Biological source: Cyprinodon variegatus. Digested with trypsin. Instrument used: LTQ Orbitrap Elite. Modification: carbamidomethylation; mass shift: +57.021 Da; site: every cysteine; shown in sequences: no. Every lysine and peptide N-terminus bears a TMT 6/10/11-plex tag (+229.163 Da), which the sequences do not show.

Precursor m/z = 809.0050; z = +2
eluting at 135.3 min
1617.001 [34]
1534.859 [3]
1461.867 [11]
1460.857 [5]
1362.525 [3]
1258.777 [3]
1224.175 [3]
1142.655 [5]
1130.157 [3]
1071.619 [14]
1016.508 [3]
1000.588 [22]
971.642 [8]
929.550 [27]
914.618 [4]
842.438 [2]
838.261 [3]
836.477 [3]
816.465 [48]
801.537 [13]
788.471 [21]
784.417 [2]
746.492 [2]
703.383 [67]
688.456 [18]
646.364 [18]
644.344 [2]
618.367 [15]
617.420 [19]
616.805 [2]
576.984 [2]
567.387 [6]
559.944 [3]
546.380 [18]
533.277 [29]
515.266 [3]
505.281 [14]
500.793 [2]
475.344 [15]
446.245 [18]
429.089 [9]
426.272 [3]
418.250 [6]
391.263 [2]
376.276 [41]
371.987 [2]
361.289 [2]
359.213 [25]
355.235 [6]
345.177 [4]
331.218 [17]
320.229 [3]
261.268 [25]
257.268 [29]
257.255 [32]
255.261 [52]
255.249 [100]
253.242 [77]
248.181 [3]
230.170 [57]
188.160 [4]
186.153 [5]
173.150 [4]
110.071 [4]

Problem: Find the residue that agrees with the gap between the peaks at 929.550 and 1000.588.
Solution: Taking the difference yields 71.038, in agreement with alanine (A), residue mass 71.037.

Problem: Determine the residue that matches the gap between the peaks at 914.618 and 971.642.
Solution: The two peaks differ by 57.024; this matches glycine (G), residue mass 57.021.

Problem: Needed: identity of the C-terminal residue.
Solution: That is lysine (K).

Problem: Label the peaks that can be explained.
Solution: y1 +K 376.28, y2 +V 475.34, y3 +A 546.38, y4 +A 617.42, y5 +A 688.46, y6 +L 801.54, y7 +I 914.62, y8 +G 971.64, b1 +E 359.21, b2 +S 446.25, b3 +S 533.28, b4 +I 646.36, b5 +G 703.38, b6 +I 816.47, b7 +L 929.55, b8 +A 1000.59, b9 +A 1071.62, b10 +A 1142.66, b3-H2O 515.27, a1 331.22, a2 418.25, a3 505.28, a4 618.37, a6 788.47, prec 1617.00, internal-SSIG 345.18, internal-GILA 355.24, cleaved tag 230.17

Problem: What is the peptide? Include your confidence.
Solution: ESSIGILAAAVK
Est. probability: 0.99

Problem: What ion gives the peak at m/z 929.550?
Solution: The ion observed at m/z 929.550 is b7. It represents the first 7 residues (ESSIGIL), charge 1+.

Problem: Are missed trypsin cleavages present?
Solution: No site was missed.

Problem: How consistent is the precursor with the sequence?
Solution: The calculated m/z is 809.0030, so the error is +2.5 ppm.